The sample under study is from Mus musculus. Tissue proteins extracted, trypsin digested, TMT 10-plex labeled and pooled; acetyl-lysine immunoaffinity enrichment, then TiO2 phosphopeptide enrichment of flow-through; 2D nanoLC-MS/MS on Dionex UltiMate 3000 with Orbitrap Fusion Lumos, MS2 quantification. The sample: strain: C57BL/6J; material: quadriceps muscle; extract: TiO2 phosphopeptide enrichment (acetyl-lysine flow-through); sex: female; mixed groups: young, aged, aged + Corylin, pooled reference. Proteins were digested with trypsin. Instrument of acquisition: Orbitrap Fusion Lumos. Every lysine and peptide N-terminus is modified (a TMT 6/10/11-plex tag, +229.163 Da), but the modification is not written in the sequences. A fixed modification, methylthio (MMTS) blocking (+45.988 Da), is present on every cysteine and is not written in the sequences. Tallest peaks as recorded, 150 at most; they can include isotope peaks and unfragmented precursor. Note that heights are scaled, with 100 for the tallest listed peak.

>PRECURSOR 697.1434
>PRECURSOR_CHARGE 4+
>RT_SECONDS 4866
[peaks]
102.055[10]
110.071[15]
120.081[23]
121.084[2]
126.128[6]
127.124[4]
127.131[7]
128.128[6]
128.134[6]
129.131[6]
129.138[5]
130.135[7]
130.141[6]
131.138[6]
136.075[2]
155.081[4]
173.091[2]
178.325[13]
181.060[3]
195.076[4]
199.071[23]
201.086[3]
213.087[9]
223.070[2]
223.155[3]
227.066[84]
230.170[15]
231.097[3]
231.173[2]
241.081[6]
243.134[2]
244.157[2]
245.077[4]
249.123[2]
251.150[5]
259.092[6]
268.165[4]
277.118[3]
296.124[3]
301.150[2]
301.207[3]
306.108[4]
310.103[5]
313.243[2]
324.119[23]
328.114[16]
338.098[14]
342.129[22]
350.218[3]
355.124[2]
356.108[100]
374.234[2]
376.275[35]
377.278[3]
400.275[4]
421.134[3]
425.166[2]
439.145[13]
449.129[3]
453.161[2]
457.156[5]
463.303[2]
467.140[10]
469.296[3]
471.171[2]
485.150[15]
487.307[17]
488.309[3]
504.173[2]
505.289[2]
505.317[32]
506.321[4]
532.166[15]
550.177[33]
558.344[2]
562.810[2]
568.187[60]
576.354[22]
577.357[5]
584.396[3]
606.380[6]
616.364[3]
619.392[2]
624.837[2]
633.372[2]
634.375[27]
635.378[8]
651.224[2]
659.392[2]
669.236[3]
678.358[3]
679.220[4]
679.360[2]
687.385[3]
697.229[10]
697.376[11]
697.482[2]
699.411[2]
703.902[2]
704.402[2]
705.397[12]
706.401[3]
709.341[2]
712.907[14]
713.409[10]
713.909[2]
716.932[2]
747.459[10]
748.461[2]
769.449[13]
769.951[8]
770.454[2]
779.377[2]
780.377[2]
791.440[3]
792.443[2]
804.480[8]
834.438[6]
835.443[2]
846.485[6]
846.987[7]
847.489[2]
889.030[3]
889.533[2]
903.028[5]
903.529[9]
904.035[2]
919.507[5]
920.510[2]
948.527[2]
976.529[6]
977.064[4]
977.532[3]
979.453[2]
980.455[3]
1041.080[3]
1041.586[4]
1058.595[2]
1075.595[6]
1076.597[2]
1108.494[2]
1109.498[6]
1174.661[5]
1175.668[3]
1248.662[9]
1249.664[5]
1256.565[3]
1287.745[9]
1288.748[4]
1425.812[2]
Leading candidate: AVSFIGN[+0.9840]GVVIHLPGLFEEAEK
Confidence: 0.99
Not ruled out: -
Mods: deamidation on N7
Formula: C124[13C]8H207N27[15N]2O36
Calculated mass: 2784.5468 Da
Precursor mass error: -0.8 ppm
Matched intensity: 45%
Cleavages seen: 20 of 21
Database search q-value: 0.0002
Organism: Mus musculus
Order taken from the database: P14-G15
Ion assignments: 102.055 -> E immonium; 110.071 -> H immonium; 120.081 -> F immonium; 121.084 -> F immonium+i; 126.128 -> reporter; 127.124 -> reporter; 127.131 -> reporter; 128.128 -> reporter; 128.134 -> reporter; 129.131 -> reporter; 129.138 -> reporter; 130.135 -> reporter; 130.141 -> reporter; 131.138 -> reporter; 230.170 -> tag ion; 231.173 -> tag ion+i; 244.157 -> y2-H2O^2; 268.165 -> internal LPG; 301.207 -> b1; 350.218 -> internal VIH; 376.275 -> y1; 377.278 -> y1+i; 400.275 -> b2; 463.303 -> internal VIHL; 469.296 -> b3-H2O; 487.307 -> b3; 488.309 -> b3+i; 505.317 -> y2; 506.321 -> y2+i; 558.344 -> y3-H2O; 576.354 -> y3; 577.357 -> y3+i; 606.380 -> a4; 616.364 -> b4-H2O; 624.837 -> y9^2; 634.375 -> b4; 635.378 -> b4+i; 687.385 -> y4-H2O; 703.902 -> b12-H2O^2; 704.402 -> b12-H2O^2+i; 705.397 -> y4; 706.401 -> y4+i; 712.907 -> b12^2; 713.409 -> b12^2+i; 713.909 -> b12^2+2i; 747.459 -> b5; 748.461 -> b5+i; 769.449 -> b13^2; 769.951 -> b13^2+i; 770.454 -> b13^2+2i; 804.480 -> b6; 834.438 -> y5; 835.443 -> y5+i; 846.485 -> b15^2; 846.987 -> b15^2+i; 847.489 -> b15^2+2i; 903.028 -> b16^2; 903.529 -> b16^2+i; 904.035 -> b16^2+2i; 919.507 -> b7; 920.510 -> b7+i; 948.527 -> a8; 976.529 -> b8; 977.532 -> b8+i; 1041.080 -> b18^2; 1041.586 -> b18^2+i; 1075.595 -> b9; 1076.597 -> b9+i; 1174.661 -> b10; 1175.668 -> b10+i; 1248.662 -> y9; 1249.664 -> y9+i; 1287.745 -> b11; 1288.748 -> b11+i